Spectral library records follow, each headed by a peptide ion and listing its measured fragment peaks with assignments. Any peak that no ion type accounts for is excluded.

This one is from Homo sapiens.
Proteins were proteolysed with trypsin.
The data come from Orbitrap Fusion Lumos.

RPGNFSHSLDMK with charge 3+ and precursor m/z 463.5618
> 129.10;100.0% = y1-H2O+
> 130.09;36.4% = y1-NH3+
> 147.11;57.3% = y1+
> 278.15;86.1% = y2+
> 398.69;17.0% = b7++
> 425.22;18.7% = b4+
> 442.21;45.5% = b8++
> 547.26;33.5% = b10-H2O++
> 556.27;69.7% = b10++
> 593.29;18.1% = y5+
> 641.31;12.9% = b6-H2O+
> 659.33;45.8% = b6+
Probability: 0.99

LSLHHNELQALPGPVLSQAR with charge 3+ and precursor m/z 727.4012
> 175.12;7.9% = y1+
> 242.15;3.6% = internal LQ
> 246.16;4.4% = y2+
> 351.20;6.2% = internal PGPV
> 385.73;7.3% = y7++
> 416.21;10.5% = b7++
> 461.25;4.1% = y4+
> 462.77;9.6% = y9++
> 472.75;8.8% = b8++
> 536.78;25.3% = b9++
> 563.79;3.5% = b10-NH3++
> 572.30;19.6% = b10++
> 574.33;11.1% = y5+
> 770.45;10.9% = y7+
> 827.47;15.5% = y8+
> 831.41;9.2% = b7+
> 907.50;3.9% = y9-NH3+
> 924.53;100.0% = y9+
> 944.49;16.0% = b8+
> 1072.54;5.9% = b9+
> 1143.59;13.1% = b10+
> 1256.67;6.8% = b11+
Probability: 0.99

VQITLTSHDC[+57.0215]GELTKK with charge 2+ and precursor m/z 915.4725
> 228.13;100.0% = b2+
> 341.21;18.6% = b3+
> 489.34;18.4% = y4+
> 675.41;21.0% = y6+
> 906.97;20.4% = precursor-NH3++
> 1174.54;35.1% = y10+
> 1275.59;60.6% = y11+
> 1388.67;26.1% = y12+
> 1454.67;29.0% = b13+
> 1489.72;58.7% = y13+
> 1602.83;23.4% = y14+
Probability: 0.99

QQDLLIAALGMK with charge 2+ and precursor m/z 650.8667
> 129.10;56.3% = y1-H2O+
> 130.09;22.4% = y1-NH3+
> 147.11;41.4% = y1+
> 239.11;23.8% = b2-H2O+
> 240.10;29.2% = b2-NH3+
> 335.18;32.1% = y3+
> 355.12;50.5% = b3-NH3+
> 448.26;29.6% = y4+
> 468.21;36.2% = b4-NH3+
> 519.29;25.1% = y5+
> 581.29;27.3% = b5-NH3+
> 590.33;33.0% = y6+
> 641.86;93.8% = precursor-H2O++
> 703.41;100.0% = y7+
> 816.50;39.2% = y8+
> 929.60;30.1% = y9+
> 1044.60;28.4% = y10+
Probability: 0.99